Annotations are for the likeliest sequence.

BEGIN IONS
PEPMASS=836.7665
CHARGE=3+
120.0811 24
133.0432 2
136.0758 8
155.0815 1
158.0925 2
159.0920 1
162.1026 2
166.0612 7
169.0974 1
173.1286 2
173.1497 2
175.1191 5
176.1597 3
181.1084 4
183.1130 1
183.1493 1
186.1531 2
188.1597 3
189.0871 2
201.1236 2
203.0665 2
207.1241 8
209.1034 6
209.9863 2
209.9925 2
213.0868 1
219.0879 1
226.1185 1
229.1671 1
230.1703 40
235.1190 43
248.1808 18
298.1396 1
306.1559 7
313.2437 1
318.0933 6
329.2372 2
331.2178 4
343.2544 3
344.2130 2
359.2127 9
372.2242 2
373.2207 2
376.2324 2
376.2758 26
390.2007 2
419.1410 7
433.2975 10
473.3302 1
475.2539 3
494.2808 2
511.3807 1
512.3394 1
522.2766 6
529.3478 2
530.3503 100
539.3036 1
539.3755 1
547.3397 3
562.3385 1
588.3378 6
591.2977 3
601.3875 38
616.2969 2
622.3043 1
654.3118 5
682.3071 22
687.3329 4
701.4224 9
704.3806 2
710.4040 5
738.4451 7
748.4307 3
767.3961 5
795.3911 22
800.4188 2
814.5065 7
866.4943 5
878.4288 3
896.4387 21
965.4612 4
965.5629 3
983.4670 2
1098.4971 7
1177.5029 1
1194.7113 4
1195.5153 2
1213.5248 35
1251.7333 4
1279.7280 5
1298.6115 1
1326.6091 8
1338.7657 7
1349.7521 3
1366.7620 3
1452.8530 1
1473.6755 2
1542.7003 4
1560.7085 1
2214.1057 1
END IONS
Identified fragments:
376.2758 y1 +K[TMT6plex]
433.2975 y2 +G
530.3503 y3 +P
601.3875 y4 +A
738.4451 y5 +H
359.2127 b1 +[TMT6plex]-E
522.2766 b2 +Y
682.3071 b3 +C[Carbamidomethyl]
795.3911 b4 +I
896.4387 b5 +T
983.4670 b6 +S
1098.4971 b7 +D
1213.5248 b8 +D
1326.6091 b9 +I
1473.6755 b10 +F
1560.7085 b11 +S
512.3394 y3-H2O
878.4288 b5-H2O
965.4612 b6-H2O
1195.5153 b8-H2O
1542.7003 b11-H2O
331.2178 a1
494.2808 a2
654.3118 a3
767.3961 a4
1298.6115 a9
155.0815 int(PG)
169.0974 int(AP)
173.1286 int(SL-CO)
181.1084 int(HA-CO)
183.1130 int(SL-H2O)
189.0871 int(TS)
201.1236 int(SL)
203.0665 int(SD)
207.1241 int(PH-CO)
209.1034 int(HA)
226.1185 int(APG)
235.1190 int(PH)
306.1559 int(PHA)
318.0933 int(SDD)
419.1410 int(TSDD)
120.0811 imm(F)
133.0432 imm(C(cam))
136.0758 imm(Y)
230.1703 whole tag
Putative IDs:
- [TMT6plex]-EYC[Carbamidomethyl]ITSDDIFSLPHAPGK[TMT6plex]: firm
Error: +0.2 ppm; Matched intensity: 76%; Bonds covered: 16 of 17; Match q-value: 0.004; Precursor neutral mass: 2507.278 Da; Stretches of unproven order: L12-P13

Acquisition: Experimental condition: organism: Eulimnogammarus cyaneus; material: whole body; mixed conditions: heat shock (24.6 °C, 24 h), control 6 °C before and after exposition, pooled reference. Digested with trypsin. Instrument of acquisition: Q Exactive. Peaks come from MaxQuant's processed lists, in which most multiply charged fragments are given as 1+.